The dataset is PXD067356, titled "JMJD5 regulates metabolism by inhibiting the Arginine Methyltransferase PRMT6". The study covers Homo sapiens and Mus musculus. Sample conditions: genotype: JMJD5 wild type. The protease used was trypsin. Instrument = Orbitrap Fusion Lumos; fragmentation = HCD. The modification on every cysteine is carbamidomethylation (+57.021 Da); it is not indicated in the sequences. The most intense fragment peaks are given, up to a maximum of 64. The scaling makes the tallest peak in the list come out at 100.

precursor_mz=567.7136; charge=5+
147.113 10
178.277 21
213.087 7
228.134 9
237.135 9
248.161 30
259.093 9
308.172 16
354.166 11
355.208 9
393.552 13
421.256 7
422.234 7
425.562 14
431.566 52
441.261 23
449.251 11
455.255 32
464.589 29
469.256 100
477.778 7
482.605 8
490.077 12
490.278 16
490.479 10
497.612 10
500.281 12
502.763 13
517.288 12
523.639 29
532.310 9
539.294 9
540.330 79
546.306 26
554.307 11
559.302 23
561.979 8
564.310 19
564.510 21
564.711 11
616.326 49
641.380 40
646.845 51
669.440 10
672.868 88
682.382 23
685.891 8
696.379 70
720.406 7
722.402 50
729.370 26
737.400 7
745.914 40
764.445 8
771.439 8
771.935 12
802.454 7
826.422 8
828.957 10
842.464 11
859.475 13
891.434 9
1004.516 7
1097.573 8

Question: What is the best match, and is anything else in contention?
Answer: DSIRRVVQHSNVVINLIGRDWETK (prob. 99%)

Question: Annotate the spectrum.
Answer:
- 672.868: y11(2+)
- 696.379: b12(2+)
- 431.566: b11(3+)
- 646.845: b11(2+)
- 722.402: y12(2+)
- 616.326: y10(2+)
- 745.914: b13(2+)
- 248.161: y2
- 464.589: b12(3+)
- 546.306: b9(2+)
- 559.302: y9(2+)
- 564.510: p-NH3(5+)+i
- 564.310: p-NH3(5+)
- 502.763: y8(2+)
- 859.475: b15(2+)
- 393.552: b10(3+)
- 771.935: y13(2+)
- 564.711: p-NH3(5+)+2i
- 497.612: b13(3+)
- 828.957: y14(2+)
- 147.113: y1
- 355.208: b6-H2O(2+)
- 228.134: int VQ
- 891.434: y7
- 1004.516: y8
- 802.454: b14(2+)
- 737.400: b13-NH3(2+)
- 477.778: b8(2+)

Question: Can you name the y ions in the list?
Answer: y1, y2, y7, y8, y9, y10, y11, y12, y13 and y14.

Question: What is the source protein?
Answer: NADH dehydrogenase [ubiquinone] 1 alpha subcomplex subunit 9, mitochondrial (NDUFA9, Q16795, Homo sapiens), residues 114 to 137.

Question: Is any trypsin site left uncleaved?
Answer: The chain stayed uncut after R4, R5 and R19, which makes 3.